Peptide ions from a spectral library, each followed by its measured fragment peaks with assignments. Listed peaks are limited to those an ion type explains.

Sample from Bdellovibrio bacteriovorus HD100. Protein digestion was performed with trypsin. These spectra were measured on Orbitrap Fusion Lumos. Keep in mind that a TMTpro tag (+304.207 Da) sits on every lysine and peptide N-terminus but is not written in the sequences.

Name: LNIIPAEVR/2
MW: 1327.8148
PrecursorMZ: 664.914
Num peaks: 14
257.161 11 y2-NH3+
274.187 100 y2+
305.214 49 whole tag
390.303 14 a1+
418.298 33 b1+
532.340 39 b2+
554.292 29 y5-NH3+
571.319 39 y5+
617.430 18 a3+
645.425 68 b3+
684.402 16 y6+
758.510 54 b4+
797.487 8 y7+
911.530 13 y8+
How sure: 95%

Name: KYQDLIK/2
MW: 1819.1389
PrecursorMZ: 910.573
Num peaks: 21
305.213 21 whole tag
451.319 99 y1+
564.403 26 y2+
572.335 32 b4++
628.877 27 b5++
677.488 59 y3+
685.419 17 b6++
709.522 11 a1+
737.516 63 b1+
792.513 19 y4+
872.587 6 a2+
900.579 30 b2+
901.570 22 prec-H2O++
920.572 15 y5+
1000.648 7 a3+
1028.639 31 b3+
1083.637 42 y6+
1143.663 100 b4+
1256.748 57 b5+
1341.833 10 a6+
1369.832 77 b6+
How sure: 99%

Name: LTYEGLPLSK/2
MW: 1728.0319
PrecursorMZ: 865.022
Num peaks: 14
305.214 20 whole tag
390.303 20 a1+
418.297 37 b1+
451.319 32 y1+
519.345 19 b2+
538.351 22 y2+
682.409 19 b3+
748.485 100 y4+
811.451 26 b4+
868.472 32 b5+
918.597 19 y6+
953.562 16 a6+
981.556 53 b6+
1191.692 15 b8+
How sure: 99%